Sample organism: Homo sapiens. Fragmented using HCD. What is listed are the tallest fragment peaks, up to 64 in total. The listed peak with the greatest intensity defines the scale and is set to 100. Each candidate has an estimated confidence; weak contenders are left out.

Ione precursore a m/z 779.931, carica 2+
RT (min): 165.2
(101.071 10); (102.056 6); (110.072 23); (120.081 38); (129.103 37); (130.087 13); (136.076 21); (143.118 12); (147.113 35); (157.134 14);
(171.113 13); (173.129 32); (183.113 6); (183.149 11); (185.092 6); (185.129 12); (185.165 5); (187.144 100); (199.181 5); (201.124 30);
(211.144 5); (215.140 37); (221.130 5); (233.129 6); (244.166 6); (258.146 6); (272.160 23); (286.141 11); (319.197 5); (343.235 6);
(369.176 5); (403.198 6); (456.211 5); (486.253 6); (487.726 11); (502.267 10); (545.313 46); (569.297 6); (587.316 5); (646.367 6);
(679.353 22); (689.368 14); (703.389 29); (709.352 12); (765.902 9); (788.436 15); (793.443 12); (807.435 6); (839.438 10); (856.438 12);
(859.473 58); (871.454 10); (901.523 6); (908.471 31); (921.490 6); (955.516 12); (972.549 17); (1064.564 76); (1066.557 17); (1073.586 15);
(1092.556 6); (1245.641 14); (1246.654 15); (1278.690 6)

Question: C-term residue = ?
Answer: K, lysine.

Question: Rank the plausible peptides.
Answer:
- ISLGDTIGVGTPGIMK, 0.99

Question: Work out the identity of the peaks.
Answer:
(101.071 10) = n/a; (102.056 6) = n/a; (110.072 23) = n/a; (120.081 38) = n/a; (129.103 37) = y1-H2O; (130.087 13) = y1-NH3; (136.076 21) = n/a; (143.118 12) = n/a; (147.113 35) = y1; (157.134 14) = n/a;
(171.113 13) = n/a; (173.129 32) = a2; (183.113 6) = b2-H2O; (183.149 11) = n/a; (185.092 6) = n/a; (185.129 12) = n/a; (185.165 5) = n/a; (187.144 100) = n/a; (199.181 5) = n/a; (201.124 30) = b2;
(211.144 5) = n/a; (215.140 37) = n/a; (221.130 5) = n/a; (233.129 6) = n/a; (244.166 6) = n/a; (258.146 6) = internal-SLG; (272.160 23) = internal-TIG; (286.141 11) = internal-LGD; (319.197 5) = n/a; (343.235 6) = n/a;
(369.176 5) = n/a; (403.198 6) = n/a; (456.211 5) = n/a; (486.253 6) = b5; (487.726 11) = n/a; (502.267 10) = n/a; (545.313 46) = y5; (569.297 6) = b6-H2O; (587.316 5) = n/a; (646.367 6) = y6;
(679.353 22) = n/a; (689.368 14) = n/a; (703.389 29) = y7; (709.352 12) = n/a; (765.902 9) = n/a; (788.436 15) = n/a; (793.443 12) = n/a; (807.435 6) = n/a; (839.438 10) = n/a; (856.438 12) = n/a;
(859.473 58) = y9; (871.454 10) = n/a; (901.523 6) = n/a; (908.471 31) = n/a; (921.490 6) = n/a; (955.516 12) = y10-NH3; (972.549 17) = y10; (1064.564 76) = n/a; (1066.557 17) = n/a; (1073.586 15) = y11;
(1092.556 6) = n/a; (1245.641 14) = y13; (1246.654 15) = y13 13C; (1278.690 6) = n/a

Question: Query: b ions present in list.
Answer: b2 and b5.